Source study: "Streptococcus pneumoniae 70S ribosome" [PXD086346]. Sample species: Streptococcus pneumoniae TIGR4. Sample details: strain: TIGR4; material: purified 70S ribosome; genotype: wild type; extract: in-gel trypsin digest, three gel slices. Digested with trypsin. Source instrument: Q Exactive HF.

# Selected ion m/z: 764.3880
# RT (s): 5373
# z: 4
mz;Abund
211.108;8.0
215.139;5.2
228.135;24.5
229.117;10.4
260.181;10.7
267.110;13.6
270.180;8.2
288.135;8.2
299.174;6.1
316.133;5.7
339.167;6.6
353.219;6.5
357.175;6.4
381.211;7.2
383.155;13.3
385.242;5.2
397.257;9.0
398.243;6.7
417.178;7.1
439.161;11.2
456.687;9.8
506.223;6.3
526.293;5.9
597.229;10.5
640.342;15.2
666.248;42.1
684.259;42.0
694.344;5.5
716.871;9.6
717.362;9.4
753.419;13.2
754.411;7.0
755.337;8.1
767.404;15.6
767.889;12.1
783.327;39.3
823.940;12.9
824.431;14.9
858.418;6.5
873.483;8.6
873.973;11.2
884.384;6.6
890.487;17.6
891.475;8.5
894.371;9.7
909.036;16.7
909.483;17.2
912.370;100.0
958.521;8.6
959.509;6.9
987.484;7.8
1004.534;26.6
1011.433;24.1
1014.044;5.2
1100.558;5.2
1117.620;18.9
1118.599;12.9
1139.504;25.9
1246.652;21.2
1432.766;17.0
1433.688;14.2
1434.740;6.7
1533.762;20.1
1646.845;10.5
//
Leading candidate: HEGDTGSVEVQVAVLTWEINHLNEHIK [firm]
Elemental formula: C134H208N38O44 | Precursor error: +0.7 ppm | Matched intensity: 77% | Backbone bonds with an ion: 20 of 26 | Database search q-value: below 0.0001 | From protein: Small ribosomal subunit protein uS15 (rpsO, Q97PI9) | Species: Streptococcus pneumoniae | Measured neutral mass: 3053.523 Da | Order taken from the database: H1-E2, G3-D4, T5-G6, V12-A13, H25-K27
Fragment ions: b9+ at 912.370, b7-H2O+ at 666.248, b7+ at 684.259, b8+ at 783.327, y8+ at 1004.534, b11+ at 1139.504, int. VQ at 228.135, b10+ at 1011.433, y10+ at 1246.652, y12+ at 1533.762, y9+ at 1117.620, y7+ at 890.487, y12++ at 767.404, y5+ at 640.342, b2+ at 267.110, b8-H2O++ at 383.155, y6+ at 753.419, y13++ at 823.940, b4+ at 439.161, b6+ at 597.229, y13+ at 1646.845, int. VE at 229.117, b9++ at 456.687, b9-H2O+ at 894.371, y11++ at 716.871, y3+ at 397.257, y16++ at 958.521, y14++ at 873.483, int. TW at 288.135, int. VAV at 270.180, a8+ at 755.337, int. VE-H2O at 211.108, y8-NH3+ at 987.484, int. TWE at 417.178, int. VQVA at 398.243, int. EVQ-H2O at 339.167, int. EVQ at 357.175, b10++ at 506.223, int. QVA at 299.174, y4+ at 526.293, int. AVLT at 385.242, y17-NH3++ at 1014.044, int. LT at 215.139